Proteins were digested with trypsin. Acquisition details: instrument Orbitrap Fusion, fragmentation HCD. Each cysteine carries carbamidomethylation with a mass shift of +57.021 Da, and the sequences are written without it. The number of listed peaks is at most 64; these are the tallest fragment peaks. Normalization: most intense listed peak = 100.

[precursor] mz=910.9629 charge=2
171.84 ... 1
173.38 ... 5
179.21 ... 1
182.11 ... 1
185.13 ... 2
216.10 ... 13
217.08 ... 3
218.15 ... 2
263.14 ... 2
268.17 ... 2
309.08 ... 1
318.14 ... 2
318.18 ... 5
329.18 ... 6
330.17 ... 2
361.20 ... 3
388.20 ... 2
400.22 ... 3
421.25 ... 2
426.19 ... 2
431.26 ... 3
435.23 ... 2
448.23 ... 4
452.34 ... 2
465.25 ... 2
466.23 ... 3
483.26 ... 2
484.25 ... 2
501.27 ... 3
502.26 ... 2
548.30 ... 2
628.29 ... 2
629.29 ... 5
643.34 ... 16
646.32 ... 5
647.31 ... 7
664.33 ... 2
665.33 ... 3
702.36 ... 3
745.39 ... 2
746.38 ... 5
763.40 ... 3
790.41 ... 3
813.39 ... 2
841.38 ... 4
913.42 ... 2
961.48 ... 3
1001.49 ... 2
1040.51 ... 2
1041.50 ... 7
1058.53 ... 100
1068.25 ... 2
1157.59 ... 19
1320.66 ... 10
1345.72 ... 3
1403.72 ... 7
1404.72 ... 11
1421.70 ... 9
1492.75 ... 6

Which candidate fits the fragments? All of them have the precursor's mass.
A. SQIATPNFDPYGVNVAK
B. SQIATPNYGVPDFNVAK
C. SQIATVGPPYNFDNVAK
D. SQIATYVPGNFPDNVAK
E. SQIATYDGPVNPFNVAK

D fits best.

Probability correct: 99%
Assignments: y2 +AK = 218.15; y4 +NV = 431.26; y6 +PD = 643.34; y7 +F = 790.41; y9 +GN = 961.48; y10 +P = 1058.53; y11 +V = 1157.59; y12 +Y = 1320.66; y13 +T = 1421.70; y14 +A = 1492.75; b2 +SQ = 216.10; b3 +I = 329.18; b4 +A = 400.22; b5 +T = 501.27; b6 +Y = 664.33; b7 +V = 763.40; y10-H2O = 1040.51; y10-NH3 = 1041.50; b5-H2O = 483.26; b6-H2O = 646.32; b7-H2O = 745.39; int(IA) = 185.13; int(YV) = 263.14; int(ATYV) = 435.23